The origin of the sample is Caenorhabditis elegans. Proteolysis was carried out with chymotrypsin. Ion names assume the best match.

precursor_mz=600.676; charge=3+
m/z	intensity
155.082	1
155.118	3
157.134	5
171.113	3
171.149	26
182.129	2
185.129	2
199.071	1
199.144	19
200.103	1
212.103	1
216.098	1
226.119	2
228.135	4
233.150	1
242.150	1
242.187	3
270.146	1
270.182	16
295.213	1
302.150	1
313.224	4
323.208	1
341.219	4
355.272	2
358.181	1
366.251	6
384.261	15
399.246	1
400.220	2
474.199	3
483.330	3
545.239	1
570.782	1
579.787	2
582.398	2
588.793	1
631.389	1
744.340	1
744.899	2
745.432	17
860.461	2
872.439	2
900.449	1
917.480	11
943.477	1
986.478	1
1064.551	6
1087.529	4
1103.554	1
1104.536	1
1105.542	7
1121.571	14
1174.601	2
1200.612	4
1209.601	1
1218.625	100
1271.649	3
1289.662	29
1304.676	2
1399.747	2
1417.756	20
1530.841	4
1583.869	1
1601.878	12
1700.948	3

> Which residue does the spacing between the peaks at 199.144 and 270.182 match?
The spacing of 71.038 matches alanine (A), whose residue mass is 71.037.

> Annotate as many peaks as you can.
233.150 is y2+ +TL, 631.389 is y5+ +RKN, 745.432 is y6+ +N, 860.461 is y7+ +D, 917.480 is y8+ +G, 1064.551 is y9+ +F, 1121.571 is y10+ +G, 1218.625 is y11+ +P, 1289.662 is y12+ +A, 1417.756 is y13+ +K, 1530.841 is y14+ +I, 1601.878 is y15+ +A, 1700.948 is y16+ +V, 199.144 is b2+ +VV, 270.182 is b3+ +A, 582.398 is b6+ +IKA, 900.449 is y8-NH3+, 1103.554 is y10-H2O+, 1104.536 is y10-NH3+, 1200.612 is y11-H2O+, 1271.649 is y12-H2O+, 1399.747 is y13-H2O+, 1583.869 is y15-H2O+, 171.149 is a2+, 242.187 is a3+, 155.082 is internal-PG, 157.134 is internal-AI-CO, 171.113 is internal-VA, 185.129 is internal-AI, 216.098 is internal-NT, 226.119 is internal-APG, 302.150 is internal-PGF, 313.224 is internal-AIK, 384.261 is internal-AIKA, 399.246 is internal-NRK, 474.199 is internal-PGFGD

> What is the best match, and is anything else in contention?
VVAIKAPGFGDNRKNTL
Confidence: 99%
Alternative assignments: -

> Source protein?
Chaperonin homolog Hsp-60, mitochondrial (hsp-60, P50140), residues 288 to 304 (other genes whose proteins hold it: 1).

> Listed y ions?
y2, y5, y6, y7, y8, y9, y10, y11, y12, y13, y14, y15 and y16.